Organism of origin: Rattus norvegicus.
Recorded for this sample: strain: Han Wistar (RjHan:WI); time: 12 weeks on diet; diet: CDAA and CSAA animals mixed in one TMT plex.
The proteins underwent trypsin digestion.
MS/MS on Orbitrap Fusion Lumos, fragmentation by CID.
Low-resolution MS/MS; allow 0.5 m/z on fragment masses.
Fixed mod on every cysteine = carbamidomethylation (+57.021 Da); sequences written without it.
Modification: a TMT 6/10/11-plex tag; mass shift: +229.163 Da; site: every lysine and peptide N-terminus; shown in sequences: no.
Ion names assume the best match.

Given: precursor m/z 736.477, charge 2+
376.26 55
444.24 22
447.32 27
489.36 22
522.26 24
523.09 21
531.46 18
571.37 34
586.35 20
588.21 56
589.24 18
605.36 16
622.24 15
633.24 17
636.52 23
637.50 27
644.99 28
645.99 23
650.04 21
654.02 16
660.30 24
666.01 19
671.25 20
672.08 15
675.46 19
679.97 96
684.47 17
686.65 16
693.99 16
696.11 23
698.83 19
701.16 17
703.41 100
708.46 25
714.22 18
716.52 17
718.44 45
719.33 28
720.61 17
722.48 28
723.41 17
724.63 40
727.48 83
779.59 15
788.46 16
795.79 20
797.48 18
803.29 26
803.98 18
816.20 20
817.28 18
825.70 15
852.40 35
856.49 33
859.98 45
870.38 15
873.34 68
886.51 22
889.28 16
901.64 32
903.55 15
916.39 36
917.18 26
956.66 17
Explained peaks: 376.26: y1 +K; 447.32: y2 +A; 675.46: y4 +VE; 788.46: y5 +L; 901.64: y6 +L; 571.37: b3 +LLD; 684.47: b4 +L; 797.48: b5 +L; 779.59: b5-H2O; 727.48: prec-H2O^2
Top hit: LLDLLVEAK
Assignment confidence: low
Observed mass: 1470.939 Da